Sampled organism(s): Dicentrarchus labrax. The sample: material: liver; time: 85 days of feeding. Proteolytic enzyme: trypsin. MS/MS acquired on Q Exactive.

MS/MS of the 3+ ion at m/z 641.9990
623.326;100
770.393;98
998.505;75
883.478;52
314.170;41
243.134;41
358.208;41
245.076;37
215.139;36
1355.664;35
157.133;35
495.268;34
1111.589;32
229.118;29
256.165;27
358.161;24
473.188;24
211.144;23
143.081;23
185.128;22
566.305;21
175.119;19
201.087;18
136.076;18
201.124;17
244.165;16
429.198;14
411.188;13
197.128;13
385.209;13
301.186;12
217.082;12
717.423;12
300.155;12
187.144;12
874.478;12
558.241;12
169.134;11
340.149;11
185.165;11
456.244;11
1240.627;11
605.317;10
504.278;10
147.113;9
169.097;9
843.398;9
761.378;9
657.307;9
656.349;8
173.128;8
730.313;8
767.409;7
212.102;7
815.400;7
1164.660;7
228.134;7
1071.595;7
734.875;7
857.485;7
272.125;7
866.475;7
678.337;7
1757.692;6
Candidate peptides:
#1 AALEAIDELDLFGAHGGPK, probability 0.99
Formula: C86H134N22O28 | Calculated monoisotopic mass: 1922.9738 Da | Precursor error: +0.7 ppm | Backbone bonds with an ion: 17 of 18 | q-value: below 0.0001 | Measured neutral mass: 1922.975 Da | Residues the ladder does not order: none
Assignments: {"147.113": "y1 +K", "244.165": "y2 +P", "301.186": "y3 +G", "358.208": "y4 +G", "495.268": "y5 +H", "566.305": "y6 +A", "623.326": "y7 +G", "770.393": "y8 +F", "883.478": "y9 +L", "998.505": "y10 +D", "1111.589": "y11 +L", "1240.627": "y12 +E", "1355.664": "y13 +D", "678.337": "y13 2+", "734.875": "y14 2+ +I", "143.081": "b2 +AA", "256.165": "b3 +L", "385.209": "b4 +E", "456.244": "b5 +A", "157.133": "internal-AL-CO", "185.128": "internal-AL", "201.087": "internal-EA", "201.124": "internal-ID-CO", "212.102": "internal-GGP", "215.139": "internal-LE-CO", "217.082": "internal-DE-CO", "229.118": "internal-ID", "243.134": "internal-LE", "245.076": "internal-DE", "300.155": "internal-AID", "314.170": "internal-ALE", "340.149": "internal-IDE-H2O", "358.161": "internal-IDE", "429.198": "internal-EAID", "473.188": "internal-DELD"}